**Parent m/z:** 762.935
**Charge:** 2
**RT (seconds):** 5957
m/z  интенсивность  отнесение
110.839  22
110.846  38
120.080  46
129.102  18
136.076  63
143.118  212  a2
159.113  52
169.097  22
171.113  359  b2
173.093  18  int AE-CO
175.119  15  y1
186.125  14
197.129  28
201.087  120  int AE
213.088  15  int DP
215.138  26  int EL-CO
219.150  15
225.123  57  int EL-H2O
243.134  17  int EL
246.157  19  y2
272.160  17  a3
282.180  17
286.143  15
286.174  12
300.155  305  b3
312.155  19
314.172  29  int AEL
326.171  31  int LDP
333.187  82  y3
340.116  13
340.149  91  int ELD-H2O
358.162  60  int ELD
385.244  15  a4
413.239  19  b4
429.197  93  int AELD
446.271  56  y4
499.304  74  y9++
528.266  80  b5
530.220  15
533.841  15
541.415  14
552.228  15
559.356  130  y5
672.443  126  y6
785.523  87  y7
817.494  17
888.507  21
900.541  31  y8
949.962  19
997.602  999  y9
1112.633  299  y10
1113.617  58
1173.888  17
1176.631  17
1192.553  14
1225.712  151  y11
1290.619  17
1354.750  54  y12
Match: VAELDPDLIIISAR
ID confidence: 99%
Modifications: none | Elemental formula: C68H117N17O22 | Share of listed intensity explained: 85% | Protein match: Petrobactin-binding protein YclQ (yclQ, P94421) | Location: 111-124 | Precursor neutral mass: 1523.855 Da

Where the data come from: The study covers Escherichia coli and Bacillus subtilis subsp. subtilis 6051-HGW. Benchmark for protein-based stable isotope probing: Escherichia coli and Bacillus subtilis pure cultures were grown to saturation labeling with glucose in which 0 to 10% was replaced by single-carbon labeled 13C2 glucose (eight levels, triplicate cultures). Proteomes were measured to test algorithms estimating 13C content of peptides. Sample conditions: strain: ATCC 6051; material: cells; medium: Bacillus minimal medium with glucose; treatment: glucose-2-13C labeling; dose: 0% 13C2 glucose (natural abundance). Protease for the digest: trypsin. Instrument and fragmentation method: Q Exactive Plus, HCD.